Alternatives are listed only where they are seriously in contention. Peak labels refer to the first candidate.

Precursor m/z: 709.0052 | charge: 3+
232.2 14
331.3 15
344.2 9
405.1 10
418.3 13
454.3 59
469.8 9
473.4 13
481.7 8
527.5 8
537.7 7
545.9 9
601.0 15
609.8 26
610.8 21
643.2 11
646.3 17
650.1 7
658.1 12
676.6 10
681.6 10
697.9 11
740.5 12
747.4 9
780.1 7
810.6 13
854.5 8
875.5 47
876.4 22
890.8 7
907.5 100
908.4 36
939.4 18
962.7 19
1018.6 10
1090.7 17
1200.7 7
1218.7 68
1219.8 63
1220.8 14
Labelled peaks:
232.2  y2
331.3  y3
418.3  y4
907.5  y8
454.3  y8++
740.5  y13++
646.3  b4
747.4  b5
875.5  b6
1090.7  b8
545.9  b8++
1218.7  b9
609.8  b9++
854.5  b13++
1200.7  b9-H2O
601.0  b9-H2O++
676.6  precursor-H3PO4+++
876.4  b6 isotope
908.4  y8 isotope
1219.8  b9 isotope
Call: [+229.1629]-VMDATQSQQPS[+79.9663]PQSVGR [0.95]
Chemical formula: C81[13C]4H143N25[15N]O33PS
Precursor error: +3.0 ppm
Backbone bonds with an ion: 8 of 16
Neutral mass: 2123.994 Da

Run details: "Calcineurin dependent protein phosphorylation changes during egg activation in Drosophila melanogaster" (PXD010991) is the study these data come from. The material is from Drosophila melanogaster. Recorded for this sample: material: mature oocytes and activated unfertilized eggs (mixed in TMT set); extract: global proteome (high-pH reversed-phase fractions combined); mixed conditions: control and calcineurin-perturbed germline, oocyte and activated egg. Proteolytic enzyme: trypsin. Note that the instrument was Orbitrap Fusion. MS2 resolution: low (0.5 m/z tolerance).